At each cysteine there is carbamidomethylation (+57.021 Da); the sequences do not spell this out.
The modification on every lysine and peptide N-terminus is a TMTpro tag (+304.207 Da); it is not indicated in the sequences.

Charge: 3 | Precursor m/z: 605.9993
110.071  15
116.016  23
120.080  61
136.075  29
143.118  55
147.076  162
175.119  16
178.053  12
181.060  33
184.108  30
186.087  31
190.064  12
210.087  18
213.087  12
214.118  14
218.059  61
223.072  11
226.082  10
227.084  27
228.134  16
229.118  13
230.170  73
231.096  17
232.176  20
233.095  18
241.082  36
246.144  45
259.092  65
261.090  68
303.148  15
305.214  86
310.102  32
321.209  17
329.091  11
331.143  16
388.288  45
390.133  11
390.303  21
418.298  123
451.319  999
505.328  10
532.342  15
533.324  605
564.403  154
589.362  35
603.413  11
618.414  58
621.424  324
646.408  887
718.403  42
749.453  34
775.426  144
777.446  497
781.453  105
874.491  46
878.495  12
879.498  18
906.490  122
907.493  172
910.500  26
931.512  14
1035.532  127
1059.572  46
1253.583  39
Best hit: LDIMEECGIK
Match confidence: very high, 99%
Could also be: -
Modifications: only the fixed ones | Precursor mass error: -0.4 ppm | Observed mass: 1814.976 Da | Residues whose order the peaks leave open: none
Assigned peaks: [(451.32, "y1"), (646.41, "b3"), (533.32, "b2"), (777.45, "b4"), (621.42, "y3"), (564.40, "y2"), (1035.53, "b6"), (418.30, "b1"), (906.49, "b5"), (781.45, "y4"), (305.21, "intact tag"), (261.09, "internal-ME"), (259.09, "internal-EE"), (218.06, "internal-CG"), (618.41, "a3"), (241.08, "internal-EE-H2O"), (749.45, "a4"), (910.50, "y5"), (390.30, "a1"), (233.10, "internal-ME-CO"), (231.10, "internal-EE-CO"), (331.14, "internal-CGI"), (229.12, "internal-DI"), (878.50, "a5"), (190.06, "internal-CG-CO"), (390.13, "internal-MEE"), (603.41, "y3-H2O"), (505.33, "a2")]

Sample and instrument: The sample was digested using trypsin. Acquisition was done on Orbitrap Exploris 480. The software merged each recognised isotope cluster into one peak at charge 1.